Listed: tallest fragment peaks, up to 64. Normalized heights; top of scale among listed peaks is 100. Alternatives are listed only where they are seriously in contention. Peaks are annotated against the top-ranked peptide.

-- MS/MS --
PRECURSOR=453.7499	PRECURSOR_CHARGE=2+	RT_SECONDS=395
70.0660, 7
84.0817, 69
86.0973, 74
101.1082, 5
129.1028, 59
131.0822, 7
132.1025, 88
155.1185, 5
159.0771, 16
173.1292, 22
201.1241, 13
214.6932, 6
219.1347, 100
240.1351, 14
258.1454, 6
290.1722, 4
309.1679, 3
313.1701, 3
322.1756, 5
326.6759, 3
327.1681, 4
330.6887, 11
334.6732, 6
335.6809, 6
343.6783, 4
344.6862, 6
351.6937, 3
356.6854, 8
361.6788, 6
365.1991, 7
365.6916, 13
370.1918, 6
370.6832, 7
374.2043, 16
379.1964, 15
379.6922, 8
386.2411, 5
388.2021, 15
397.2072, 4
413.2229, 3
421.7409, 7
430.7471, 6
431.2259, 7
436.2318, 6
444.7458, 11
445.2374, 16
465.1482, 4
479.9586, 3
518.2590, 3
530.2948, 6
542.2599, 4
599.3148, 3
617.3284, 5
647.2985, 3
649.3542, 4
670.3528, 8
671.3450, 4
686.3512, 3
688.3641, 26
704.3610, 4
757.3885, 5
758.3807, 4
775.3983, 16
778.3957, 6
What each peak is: 132.10 = y1 +L, 219.13 = y2 +S, 290.17 = y3 +A, 649.35 = y7, 778.40 = y8 +E, 258.15 = b2 +KE, 386.24 = b3 +K, 530.29 = b5 +GS, 617.33 = b6 +S, 309.17 = b6^2, 688.36 = b7 +A, 344.69 = b7^2, 775.40 = b8 +S, 388.20 = b8^2, 201.12 = y2-H2O, 240.14 = b2-H2O, 599.31 = b6-H2O, 670.35 = b7-H2O, 671.35 = b7-NH3, 335.68 = b7-H2O^2, 757.39 = b8-H2O, 379.20 = b8-H2O^2, 379.69 = b8-NH3^2, 101.11 = a1, 444.75 = parent-H2O^2, 445.24 = parent-NH3^2, 131.08 = SA-CO internal, 159.08 = SA internal, 84.08 = imm. K-NH3, 86.10 = imm. L/I
Proposed peptide: KEKGSSASL [99%]
Molecular formula: C37H67N11O15; Matched intensity: 68%; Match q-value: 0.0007; From protein: Solute carrier family 25 member 3 (SLC25A3, Q00325); Residues: 293-301; Protein's organism: Homo sapiens; Residues the ladder does not order: G4-S5

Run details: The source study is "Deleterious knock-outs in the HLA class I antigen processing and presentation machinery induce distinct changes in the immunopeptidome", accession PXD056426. Sample from Homo sapiens. Sample conditions: strain: HAP1; material: cultured cells; extract: HLA class I immunopeptides (W6/32 immunoprecipitation). These peptides were analyzed without prior protease digestion. Recorded with HCD fragmentation (instrument: Q Exactive HF).